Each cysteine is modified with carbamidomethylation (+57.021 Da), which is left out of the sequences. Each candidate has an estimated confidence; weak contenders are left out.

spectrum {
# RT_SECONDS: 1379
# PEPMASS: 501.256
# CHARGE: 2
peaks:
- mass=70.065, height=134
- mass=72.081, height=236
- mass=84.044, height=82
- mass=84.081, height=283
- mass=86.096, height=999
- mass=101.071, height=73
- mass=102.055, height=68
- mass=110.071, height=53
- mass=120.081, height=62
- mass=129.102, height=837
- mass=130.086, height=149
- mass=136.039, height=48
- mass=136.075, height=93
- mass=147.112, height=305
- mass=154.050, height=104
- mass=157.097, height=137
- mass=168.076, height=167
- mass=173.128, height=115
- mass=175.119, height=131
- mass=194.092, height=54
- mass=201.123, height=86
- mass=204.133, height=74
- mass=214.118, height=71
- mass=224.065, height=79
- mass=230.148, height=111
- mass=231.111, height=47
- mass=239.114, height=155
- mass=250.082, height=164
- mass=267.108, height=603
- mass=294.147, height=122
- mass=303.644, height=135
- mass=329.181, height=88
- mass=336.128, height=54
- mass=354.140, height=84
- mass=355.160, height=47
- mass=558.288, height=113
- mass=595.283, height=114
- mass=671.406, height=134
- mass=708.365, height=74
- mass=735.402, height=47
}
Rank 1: EHAEKLM[Oxidation]K - very likely
Modifications: oxidation on M7 | Matched intensity: 65% | Backbone bonds with an ion: 4 of 7 | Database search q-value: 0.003 | Precursor neutral mass: 1000.497 Da | Stretches of unproven order: E1-H2, A3-K5
Ion assignments: 147.11 [y_1], 294.15 [y_2], 735.40 [y_6], 267.11 [b_2], 595.28 [b_5], 708.37 [b_6], 129.10 [y_1-H2O], 130.09 [y_1-NH3], 230.15 [y_2-CH4SO], 671.41 [y_6-CH4SO], 102.06 [a_1], 239.11 [a_2], 329.18 [AEK internal], 84.04 [imm E-H2O], 84.08 [imm K-NH3], 86.10 [imm L/I], 110.07 [imm H]

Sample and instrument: Species in the dataset: Caenorhabditis elegans and Homo sapiens. The enzyme used for digestion was trypsin. The spectra come from Q Exactive HF, and fragmentation was by HCD.